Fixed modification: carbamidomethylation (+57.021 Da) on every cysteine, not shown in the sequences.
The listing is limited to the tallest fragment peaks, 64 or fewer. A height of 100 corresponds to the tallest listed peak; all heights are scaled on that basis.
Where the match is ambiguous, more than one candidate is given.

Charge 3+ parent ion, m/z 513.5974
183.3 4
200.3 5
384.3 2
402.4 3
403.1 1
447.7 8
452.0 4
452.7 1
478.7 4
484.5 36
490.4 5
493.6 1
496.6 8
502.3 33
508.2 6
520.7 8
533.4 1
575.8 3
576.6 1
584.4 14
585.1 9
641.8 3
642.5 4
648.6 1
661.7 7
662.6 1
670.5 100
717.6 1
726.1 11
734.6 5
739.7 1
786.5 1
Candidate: AQGDQHVNRTSLGR
Certainty: confident
Modifications: none
Elemental formula: C61H103N25O22
Theoretical neutral mass: 1537.7710 Da
Precursor mass error: -0.4 ppm
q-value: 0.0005
From protein: Sorbin and SH3 domain-containing protein 2 isoform X1 (SORBS2, A0ABM5GIG9)
Protein positions: 780-793
Protein's organism: Pogona vitticeps
Measured neutral mass: 1537.770 Da
Order taken from the database: N8-R14
Annotation: 402.4: y7^2+, 452.0: y8^2+, 520.7: y9^2+, 584.4: y10^2+, 641.8: y11^2+, 670.5: y12^2+, 734.6: y13^2+, 200.3: b2

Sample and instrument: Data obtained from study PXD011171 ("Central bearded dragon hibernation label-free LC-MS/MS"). Biological source: Pogona vitticeps. Cleavage enzyme: trypsin. MS/MS acquired on Orbitrap Fusion Lumos. Low-resolution MS/MS; allow 0.5 m/z on fragment masses.